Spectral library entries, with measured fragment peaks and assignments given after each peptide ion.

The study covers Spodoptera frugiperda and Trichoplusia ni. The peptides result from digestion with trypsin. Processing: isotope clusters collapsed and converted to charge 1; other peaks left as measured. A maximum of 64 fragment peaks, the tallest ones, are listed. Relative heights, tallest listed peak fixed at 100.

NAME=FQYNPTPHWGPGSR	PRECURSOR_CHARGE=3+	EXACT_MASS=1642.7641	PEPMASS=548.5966
#m/z	Rel. Int.	Ion
110.072	59	immonium H
120.081	100	immonium F
129.102	25
130.086	3
136.076	25	immonium Y
147.113	5
158.092	3	y1-17
165.102	32
166.062	4
171.113	8	internal PT-28
175.119	14	y1
181.097	4	internal PT-18
183.055	3
185.092	4
186.124	4
195.076	2
199.108	5	internal PT
207.126	3	internal PH-28
209.092	3
212.103	4	internal NP
217.136	4
233.093	8
235.120	12	internal PH
239.114	6
242.081	5
244.166	5
247.108	3
249.098	3
259.109	10	b2-17
261.089	5
267.109	9
276.135	17	b2
278.114	8	internal YN
348.155	3
359.240	9
374.171	3
384.130	12
416.225	5	y4
473.246	17	y5
474.261	7
486.306	5
594.272	5
601.338	3
628.251	6
637.331	15
659.326	25	y6
688.362	10
757.293	20
774.389	17
787.431	3
796.385	22	y7
806.372	3
856.360	7
875.427	3	y8-18
887.474	4
893.437	58	y8
970.510	3
994.487	5	y9
1004.469	9
1047.511	3
1071.557	6
1073.530	4	y10-18
1091.536	17	y10
1581.782	4
$$$$
Confidence: high, 99%

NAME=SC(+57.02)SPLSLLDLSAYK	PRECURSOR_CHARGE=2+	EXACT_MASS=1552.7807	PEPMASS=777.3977
#m/z	Rel. Int.	Ion
110.072	9
120.081	41
129.102	30	y1-18
130.086	19	y1-17
131.082	13
136.076	34	immonium Y
147.113	42	y1
155.081	8
157.061	48
157.097	42	internal SP-28
173.129	17	internal LS-28
175.119	14
183.149	59	internal PL-28
185.092	33	internal SP
187.144	18
197.128	11
199.071	14
201.123	23	internal LS
211.144	32	internal PL
213.033	30
215.139	16
216.098	13
220.075	21	a2
226.083	11
233.165	23
244.093	100
248.070	64	b2
261.159	28
268.165	19
280.165	54	internal SPL-18
283.144	8
296.195	11	internal LSL-18
298.175	35	internal SPL
310.176	34	y2
314.205	15	internal LSL
335.102	22	b3
344.197	27
362.206	23
367.196	12
369.176	10
381.213	26	y3
385.210	8	internal SPLS
393.250	9
411.269	8
418.266	8
429.235	11	internal SLLD
468.244	42	y4
480.283	11
581.329	43	y5
614.387	43
621.358	11
639.370	18	internal PLSLLD
696.356	38	y6
713.453	9
726.408	9
809.439	52	y7
922.521	34	y8
978.573	15
1009.556	99	y9
1122.640	29	y10
1185.660	8
1219.692	74	y11
1270.693	10
1306.722	36	y12
$$$$
Confidence: high, 99%

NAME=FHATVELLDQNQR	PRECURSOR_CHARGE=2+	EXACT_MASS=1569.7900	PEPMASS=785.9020
#m/z	Rel. Int.	Ion
110.072	24	immonium H
115.087	2
120.081	4	immonium F
126.055	2
127.039	2
129.103	4
136.076	2
138.055	4
145.050	1
147.113	2
158.092	2	y1-17
166.061	19
175.119	9	y1
181.109	4	internal HA-28
204.087	2
209.103	14	internal HA
212.118	10
232.141	2
241.144	2
248.114	1
254.150	2
257.140	25	a2
263.139	5
268.108	29
285.135	100	b2
292.140	3	internal HAT-18
303.177	2	y2
310.150	3	internal HAT
320.135	1
338.155	5
356.172	32	b3
382.192	2
391.208	1
400.197	3	y3-17
409.213	4
417.221	2	y3
439.209	8	b4-18
457.219	6	b4
510.289	1
527.269	2	y4-18
528.257	3	y4-17
538.274	5	b5-18
545.279	32	y4
556.286	2	b5
643.278	2	y5-17
660.306	9	y5
667.318	1	b6-18
685.332	4	b6
773.390	10	y6
798.409	2	b7
886.473	16	y7
997.508	2	y8-18
998.496	2	y8-17
1015.516	24	y8
1114.585	17	y9
1197.618	5	y10-18
1215.633	34	y10
1242.643	2
1268.656	9	y11-18
1286.670	57	y11
1405.717	5	y12-18
1423.728	5	y12
1517.740	1
1535.756	6
$$$$
Confidence: high, 99%

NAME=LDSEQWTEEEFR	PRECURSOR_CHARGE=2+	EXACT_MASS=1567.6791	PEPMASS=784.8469
#m/z	Rel. Int.	Ion
110.072	8
120.081	14	immonium F
129.103	11
130.065	10
136.076	9
143.118	13
147.113	9
157.134	8
159.092	10	immonium W
171.113	21
173.092	17
174.055	32
175.119	36	y1
183.055	9
183.113	13
189.087	14
199.071	14
201.087	15
201.123	24	a2
215.139	8
216.098	51
217.082	24
226.118	10
229.118	40	b2
258.109	9
272.172	15
284.196	7
290.114	19
298.138	15	b3-18
314.099	11
315.168	39
316.150	8	b3
322.187	52	y2
345.139	12	internal SEQ
361.150	16
386.204	21
392.214	29
427.182	11	b4-18
451.230	17	y3
472.183	20
505.298	9
553.291	28
580.273	25	y4
592.330	16
709.315	25	y5
810.362	80	y6
895.497	7
906.488	13
907.493	27
982.526	12
996.442	86	y7
1002.527	100
1005.553	18
1067.522	38
1107.475	21	y8-17
1111.572	12
1115.612	9
1124.501	32	y8
1181.606	13
1186.649	13
1253.541	9	y9
1283.654	9
1340.578	16	y10
1455.603	9	y11
$$$$
Confidence: high, 99%

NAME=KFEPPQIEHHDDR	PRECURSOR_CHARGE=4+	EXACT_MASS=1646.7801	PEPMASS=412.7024
#m/z	Rel. Int.	Ion
110.072	100	immonium H
112.087	5	immonium R-17
115.087	11
120.081	29	immonium F
129.066	6
129.102	46
130.087	17
136.076	21
141.102	6
147.113	20
156.076	5
158.092	6	y1-17
166.061	7
169.097	5
173.129	17
175.119	60	y1
181.097	6
181.133	14
195.113	8	internal PP
196.145	5
197.129	12
199.108	6
201.124	5
209.089	5
212.139	9
213.123	7
215.139	7
221.104	8
226.119	15	internal PQ
227.102	5	y5^3+
228.634	9
244.166	12
249.098	8
251.150	13
267.112	17
275.127	6	internal HH
276.171	14	b2
284.172	5
290.146	59	y2
303.213	5
323.172	5	internal PPQ
380.192	7	internal IEH
387.203	15	b3-18
388.191	6	b3-17
404.670	5	y6^2+
405.171	15	y3
405.216	23	b3
434.217	6
446.253	5
463.230	6
474.247	12
484.257	8	b4-18
485.248	5
491.225	7
502.266	21	b4
542.232	56	y4
679.290	49	y5
743.311	6
790.320	14	y6-18
808.330	9	y6
865.337	8
921.416	14	y7
1032.449	25	y8-17
1111.492	14
$$$$
Confidence: high, 99%

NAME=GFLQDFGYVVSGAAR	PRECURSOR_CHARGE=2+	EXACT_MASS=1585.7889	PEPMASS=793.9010
#m/z	Rel. Int.	Ion
110.072	16
120.081	67	immonium F
129.102	21
130.087	10
131.118	15
136.076	51	immonium Y
147.113	21
152.070	10
158.093	7	y1-17
175.119	40	y1
177.102	45	a2
183.113	8
185.128	9
189.087	8
197.128	8
201.123	20
205.097	51	b2
226.082	7
227.175	7
233.165	11	internal FL-28
242.150	28	internal LQ
244.093	22	internal QD
246.155	7	y2
261.160	10	internal FL
263.139	8	internal YV
273.159	7
312.154	13
316.150	8
318.181	19	b3
319.160	12
320.124	15	internal DFG
342.131	7
357.177	21	internal LQD
364.112	13
374.211	14	y4
420.208	9
431.155	13
435.151	14
461.248	38	y5
507.243	16
560.318	36	y6
566.237	10
578.282	13
641.291	15
649.315	15
659.385	39	y7
671.385	26
718.392	10
796.382	27
818.449	18
822.448	32	y8
879.468	100	y9
881.460	19
909.470	24
931.543	9
1022.552	18
1026.537	80	y10
1046.569	16
1127.596	9
1141.564	96	y11
1159.647	8
1251.614	10	y12-18
1252.599	17	b12-18
1269.620	34	y12
$$$$
Confidence: high, 99%